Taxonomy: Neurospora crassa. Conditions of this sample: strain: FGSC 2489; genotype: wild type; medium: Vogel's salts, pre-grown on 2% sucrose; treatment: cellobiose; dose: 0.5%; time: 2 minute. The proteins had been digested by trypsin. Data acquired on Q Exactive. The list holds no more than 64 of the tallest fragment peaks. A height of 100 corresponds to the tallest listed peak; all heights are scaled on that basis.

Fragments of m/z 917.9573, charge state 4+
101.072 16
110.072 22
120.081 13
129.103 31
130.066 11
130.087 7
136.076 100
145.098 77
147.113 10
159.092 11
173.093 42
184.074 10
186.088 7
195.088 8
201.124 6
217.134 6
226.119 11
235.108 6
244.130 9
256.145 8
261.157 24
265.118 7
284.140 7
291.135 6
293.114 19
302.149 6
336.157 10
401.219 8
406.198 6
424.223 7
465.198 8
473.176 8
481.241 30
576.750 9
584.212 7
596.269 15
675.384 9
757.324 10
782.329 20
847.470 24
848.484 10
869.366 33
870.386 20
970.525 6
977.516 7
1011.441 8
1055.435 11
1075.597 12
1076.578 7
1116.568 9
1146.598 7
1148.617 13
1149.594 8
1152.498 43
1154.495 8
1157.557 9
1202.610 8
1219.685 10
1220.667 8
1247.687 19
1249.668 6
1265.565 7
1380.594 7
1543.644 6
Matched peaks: y1 +K = 147.113; y2 +N = 261.157; y3 +Y = 424.223; y4 +G = 481.241; y5 +D = 596.269; y7 +GE = 782.329; y8 +S = 869.366; y9 +W = 1055.435; y10 +P = 1152.498; y10++ = 576.750; y11 +L = 1265.565; y12 +D = 1380.594; y13 +Y = 1543.644; y18++ = 1011.441; b2 +TA = 173.093; b3 +Y = 336.157; b4 +E = 465.198; b7 +LLR = 847.470; b10 +PFG = 1148.617; b11 +V = 1247.687; b22++ = 1202.610; y1-H2O = 129.103; y1-NH3 = 130.087; y2-NH3 = 244.130; a2 = 145.098; a11 = 1219.685; int. QG = 186.088; int. GH = 195.088; int. IS = 201.124; int. AY = 235.108; int. PW-CO = 256.145; int. YE-CO = 265.118; int. PW = 284.140; int. YE = 293.114; int. PFG = 302.149; int. PFGV = 401.219; int. YEL = 406.198; int. GHYD = 473.176; immonium Q = 101.072; immonium H = 110.072; immonium F = 120.081; immonium Y = 136.076; immonium W = 159.092
Plausible peptides:
  TAYELLRPFGVISSIGVQGHYDLPWSGEDGYNK - secure, 99%
Mods: none | Formula: C168H246N42O51 | Theoretical neutral mass: 3667.7947 Da | Precursor mass error: +1.5 ppm | Bonds covered: 19 of 32 | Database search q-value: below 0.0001 | Source protein: S-(Hydroxymethyl)glutathione dehydrogenase (NCU00028, U9WGL1) | Protein positions: 271-303 | Organism: Neurospora crassa | Measured neutral mass: 3667.800 Da | Stretches of unproven order: T1-A2, L5-R7, P8-G10, I12-I15, G16-H20, G27-E28